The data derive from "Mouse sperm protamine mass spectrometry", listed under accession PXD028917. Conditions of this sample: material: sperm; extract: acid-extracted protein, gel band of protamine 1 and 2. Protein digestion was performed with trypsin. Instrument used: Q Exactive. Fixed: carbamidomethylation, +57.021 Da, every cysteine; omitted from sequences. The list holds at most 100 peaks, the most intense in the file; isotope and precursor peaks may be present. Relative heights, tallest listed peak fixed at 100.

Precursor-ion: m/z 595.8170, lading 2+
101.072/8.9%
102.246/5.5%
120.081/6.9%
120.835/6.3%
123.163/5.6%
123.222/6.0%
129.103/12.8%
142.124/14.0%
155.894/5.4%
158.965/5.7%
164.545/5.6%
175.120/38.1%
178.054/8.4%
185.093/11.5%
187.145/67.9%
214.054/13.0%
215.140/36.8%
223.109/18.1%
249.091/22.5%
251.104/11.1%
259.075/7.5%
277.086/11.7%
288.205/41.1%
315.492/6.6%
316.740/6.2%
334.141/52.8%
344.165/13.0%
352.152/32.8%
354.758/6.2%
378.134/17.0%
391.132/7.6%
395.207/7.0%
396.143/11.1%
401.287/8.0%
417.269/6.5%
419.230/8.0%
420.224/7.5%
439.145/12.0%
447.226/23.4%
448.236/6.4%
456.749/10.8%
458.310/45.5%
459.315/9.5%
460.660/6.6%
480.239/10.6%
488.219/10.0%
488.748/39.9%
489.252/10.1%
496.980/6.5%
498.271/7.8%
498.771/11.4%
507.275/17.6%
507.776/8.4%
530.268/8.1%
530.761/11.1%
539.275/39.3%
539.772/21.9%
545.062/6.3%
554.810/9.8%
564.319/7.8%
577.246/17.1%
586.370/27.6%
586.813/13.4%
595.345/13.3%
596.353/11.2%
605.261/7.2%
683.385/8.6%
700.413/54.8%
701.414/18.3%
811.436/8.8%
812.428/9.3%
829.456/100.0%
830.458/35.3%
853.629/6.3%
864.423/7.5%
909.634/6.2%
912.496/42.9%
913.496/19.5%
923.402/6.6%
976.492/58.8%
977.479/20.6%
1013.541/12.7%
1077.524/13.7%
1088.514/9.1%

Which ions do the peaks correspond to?
175.120 is y1, 288.205 is y2, 401.287 is y3, 458.310 is y4, 586.370 is y5, 700.413 is y6, 829.456 is y7, 976.492 is y8, 488.748 is y8++, 539.275 is y9++, 215.140 is b2, 605.261 is b5, 683.385 is y6-NH3, 812.428 is y7-NH3, 912.496 is y8-CH4SO, 456.749 is y8-CH4SO++, 480.239 is y8-NH3++, 1013.541 is y9-CH4SO, 507.275 is y9-CH4SO++, 530.268 is y9-H2O++, 530.761 is y9-NH3++, 344.165 is b3-H2O, 187.145 is a2, 586.813 is parent-H2O++, 249.091 is internal TM[Oxidation], 259.075 is internal M[Oxidation]E-H2O, 277.086 is internal M[Oxidation]E, 378.134 is internal TM[Oxidation]E, 391.132 is internal M[Oxidation]EN, 101.072 is immonium Q, 459.315 is y4 isotope, 489.252 is y8++ isotope, 507.776 is y9-CH4SO++ isotope, 539.772 is y9++ isotope, 701.414 is y6 isotope, 830.458 is y7 isotope, 913.496 is y8-CH4SO isotope

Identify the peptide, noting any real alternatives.
ITM[Oxidation]ENQGILR (very high, 99%)